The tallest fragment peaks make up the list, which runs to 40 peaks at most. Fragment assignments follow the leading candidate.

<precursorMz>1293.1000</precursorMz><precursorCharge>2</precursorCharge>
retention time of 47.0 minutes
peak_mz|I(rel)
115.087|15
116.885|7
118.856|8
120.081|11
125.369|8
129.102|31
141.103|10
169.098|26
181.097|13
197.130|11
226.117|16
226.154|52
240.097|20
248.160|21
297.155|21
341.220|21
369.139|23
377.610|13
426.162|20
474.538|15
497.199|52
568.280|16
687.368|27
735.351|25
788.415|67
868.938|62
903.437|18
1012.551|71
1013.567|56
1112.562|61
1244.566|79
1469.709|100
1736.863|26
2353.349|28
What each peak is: y2 (248.16), y6 (687.37), y7 (788.42), y8 (903.44), y11 (1244.57), y13 (1469.71), y13^2 (735.35), y16 (1736.86), y16^2 (868.94), y1-H2O (129.10), internal PA-CO (141.10), internal PA (169.10), internal VP (197.13), internal PK (226.15)
Possible peptides:
1. TSSEVQ[Deamidated]SEPAVPKPEDDTPVQDTK: 60%
2. TSSEVQSEPAVPKPEDDTPVQDTK selected as M+1: 30%
From protein: CapZ-interacting protein (RCSD1, Q6JBY9)
Taxon: Homo sapiens

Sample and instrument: Sample source (organism): Homo sapiens. Fragmentation mode: HCD.